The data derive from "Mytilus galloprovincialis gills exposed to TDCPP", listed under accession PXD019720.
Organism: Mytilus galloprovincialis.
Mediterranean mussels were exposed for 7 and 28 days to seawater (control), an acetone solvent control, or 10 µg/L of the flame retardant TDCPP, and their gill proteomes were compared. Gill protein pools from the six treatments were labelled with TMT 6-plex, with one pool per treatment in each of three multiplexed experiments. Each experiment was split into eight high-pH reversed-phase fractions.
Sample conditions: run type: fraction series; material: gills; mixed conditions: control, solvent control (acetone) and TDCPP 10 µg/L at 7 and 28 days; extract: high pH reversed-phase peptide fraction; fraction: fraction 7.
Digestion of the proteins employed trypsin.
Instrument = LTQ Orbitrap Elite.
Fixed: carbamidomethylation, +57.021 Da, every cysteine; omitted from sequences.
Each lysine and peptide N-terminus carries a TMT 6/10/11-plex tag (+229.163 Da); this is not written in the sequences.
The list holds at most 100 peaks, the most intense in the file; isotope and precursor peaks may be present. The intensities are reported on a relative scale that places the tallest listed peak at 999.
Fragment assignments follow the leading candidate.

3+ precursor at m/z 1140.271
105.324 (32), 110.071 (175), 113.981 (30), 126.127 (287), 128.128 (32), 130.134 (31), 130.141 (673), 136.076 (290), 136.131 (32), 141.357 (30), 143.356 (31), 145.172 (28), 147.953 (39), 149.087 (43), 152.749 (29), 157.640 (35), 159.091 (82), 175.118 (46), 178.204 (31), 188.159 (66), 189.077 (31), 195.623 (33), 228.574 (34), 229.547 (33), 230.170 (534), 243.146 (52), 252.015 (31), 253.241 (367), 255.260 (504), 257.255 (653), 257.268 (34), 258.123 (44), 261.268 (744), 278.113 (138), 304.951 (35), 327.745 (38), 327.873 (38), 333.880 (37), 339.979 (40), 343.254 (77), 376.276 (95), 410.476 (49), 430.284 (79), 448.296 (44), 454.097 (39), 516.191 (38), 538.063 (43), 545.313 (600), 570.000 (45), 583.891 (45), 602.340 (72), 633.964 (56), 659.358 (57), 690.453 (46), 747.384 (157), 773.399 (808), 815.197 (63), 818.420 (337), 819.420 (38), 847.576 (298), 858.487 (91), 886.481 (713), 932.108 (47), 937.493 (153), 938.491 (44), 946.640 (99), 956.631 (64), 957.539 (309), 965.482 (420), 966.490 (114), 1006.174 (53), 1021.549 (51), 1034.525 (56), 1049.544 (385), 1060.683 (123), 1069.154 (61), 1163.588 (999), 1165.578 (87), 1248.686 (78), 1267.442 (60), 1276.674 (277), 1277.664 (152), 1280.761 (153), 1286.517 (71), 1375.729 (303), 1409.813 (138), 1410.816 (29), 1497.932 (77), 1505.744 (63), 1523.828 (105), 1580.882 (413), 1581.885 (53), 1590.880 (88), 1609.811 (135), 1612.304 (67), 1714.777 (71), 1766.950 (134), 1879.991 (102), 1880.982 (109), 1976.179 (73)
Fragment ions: 126.127 reporter, 128.128 reporter, 130.134 reporter, 130.141 reporter, 136.076 imm Y, 159.091 imm W, 230.170 whole tag, 278.113 internal-YN, 343.254 b_1, 376.276 y_1, 430.284 b_2, 545.313 b_3, 602.340 b_4, 659.358 b_5, 773.399 b_6, 847.576 y_3, 858.487 a_7, 886.481 b_7, 946.640 y_4, 1021.549 a_8, 1049.544 b_8, 1060.683 y_5, 1163.588 b_9, 1276.674 b_10, 1280.761 y_7, 1375.729 b_11, 1409.813 y_8, 1410.816 y_8 M+1, 1580.882 y_10, 1581.885 y_10 M+1, 1766.950 y_11
Matches:
1. ISN[Deamidated]GGNIYNIVYNWGNEGYNVNKK (99%)
Modifications: deamidation on N3; Chemical formula: C146[13C]12H239N36[15N]3O45; Theoretical neutral mass: 3417.7926 Da; Matched intensity: 54%; Bonds covered: 19 of 23; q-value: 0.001; Measured neutral mass: 3417.791 Da